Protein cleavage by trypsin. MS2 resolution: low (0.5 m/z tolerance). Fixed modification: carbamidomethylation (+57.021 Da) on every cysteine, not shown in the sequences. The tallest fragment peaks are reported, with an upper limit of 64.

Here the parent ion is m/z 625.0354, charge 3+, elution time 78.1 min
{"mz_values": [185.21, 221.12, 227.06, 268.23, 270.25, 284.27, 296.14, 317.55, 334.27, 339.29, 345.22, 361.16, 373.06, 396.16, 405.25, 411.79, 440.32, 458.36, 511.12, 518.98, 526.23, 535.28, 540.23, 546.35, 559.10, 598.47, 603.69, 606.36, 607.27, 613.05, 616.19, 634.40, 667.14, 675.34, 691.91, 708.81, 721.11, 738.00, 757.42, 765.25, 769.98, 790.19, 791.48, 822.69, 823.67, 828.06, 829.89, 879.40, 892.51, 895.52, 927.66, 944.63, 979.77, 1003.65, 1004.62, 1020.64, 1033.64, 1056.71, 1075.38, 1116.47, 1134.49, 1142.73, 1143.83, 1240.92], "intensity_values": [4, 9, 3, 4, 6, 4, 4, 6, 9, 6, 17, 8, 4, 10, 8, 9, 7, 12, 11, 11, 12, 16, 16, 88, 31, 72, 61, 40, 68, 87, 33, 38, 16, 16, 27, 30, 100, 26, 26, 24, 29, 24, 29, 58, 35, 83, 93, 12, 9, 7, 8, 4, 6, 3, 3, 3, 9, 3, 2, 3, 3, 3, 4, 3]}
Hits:
* GRLHAVPSQGLWLLGLR (prob. 0.90)
Calculated monoisotopic mass: 1872.0846 Da | Precursor mass error: -0.1 ppm | Explained intensity: 19% | Bond coverage: 9 of 16 | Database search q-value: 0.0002 | Neutral mass: 1872.084 Da | Residues whose order the peaks leave open: R2-A5, S8-Q9, W12-L13, G15-R17
Assigned peaks: 268.23 -> b5 2+ | 270.25 -> y2-H2O | 345.22 -> y3 | 373.06 -> b11 3+ | 440.32 -> y4-H2O | 458.36 -> y4 | 535.28 -> b5 | 559.10 -> b11 2+ | 606.36 -> y16 3+ | 634.40 -> b6 | 708.81 -> b13 2+ | 757.42 -> y6 | 765.25 -> b14 2+ or y14-H2O 2+ | 927.66 -> y8 | 1003.65 -> b10 | 1116.47 -> b11 | 1142.73 -> y10